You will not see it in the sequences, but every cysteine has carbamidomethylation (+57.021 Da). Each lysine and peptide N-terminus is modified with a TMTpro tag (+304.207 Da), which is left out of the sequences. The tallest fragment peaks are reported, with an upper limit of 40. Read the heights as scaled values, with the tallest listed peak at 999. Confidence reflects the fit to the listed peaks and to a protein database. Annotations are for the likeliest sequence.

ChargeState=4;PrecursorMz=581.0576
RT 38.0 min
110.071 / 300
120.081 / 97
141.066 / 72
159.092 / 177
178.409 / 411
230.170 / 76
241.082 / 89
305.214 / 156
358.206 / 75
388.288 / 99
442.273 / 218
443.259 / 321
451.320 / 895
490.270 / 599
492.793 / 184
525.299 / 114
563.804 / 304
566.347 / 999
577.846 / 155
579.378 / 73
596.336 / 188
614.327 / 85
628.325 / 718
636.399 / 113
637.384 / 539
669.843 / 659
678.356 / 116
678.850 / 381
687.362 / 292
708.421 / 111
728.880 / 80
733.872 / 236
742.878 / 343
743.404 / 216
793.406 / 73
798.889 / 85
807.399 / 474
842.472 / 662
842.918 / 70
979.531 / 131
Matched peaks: 451.320 is y_1 | 566.347 is y_2 | 637.384 is y_3 | 708.421 is y_4 | 525.299 is b_2 | 596.336 is b_3 | 743.404 is b_4 | 842.472 is b_5 | 979.531 is b_6 | 490.270 is b_6(2+) | 563.804 is b_7(2+) | 628.325 is b_8(2+) | 678.850 is b_9(2+) | 742.878 is b_10(2+) | 807.399 is b_11(2+) | 842.918 is b_12(2+) | 669.843 is b_9-H2O(2+) | 733.872 is b_10-H2O(2+) | 798.889 is b_11-NH3(2+) | 110.071 is imm. H | 120.081 is imm. F | 305.214 is tag ion
Call: GYAFVHFETQEAADK
Match confidence: 99%
Modified residues: only the fixed ones; Molecular formula: C94[13C]14H159N21[15N]4O31; Matched intensity: 75%; Backbone bonds with an ion: 13 of 14; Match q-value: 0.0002; From protein: Polyadenylate-binding protein 4 (PABPC4, Q13310); Position in protein: 139-153

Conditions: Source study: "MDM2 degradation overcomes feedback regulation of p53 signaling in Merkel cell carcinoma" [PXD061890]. Species of origin: Homo sapiens. The proteins had been digested by trypsin. Fragmentation: HCD; instrument: Orbitrap Fusion Lumos.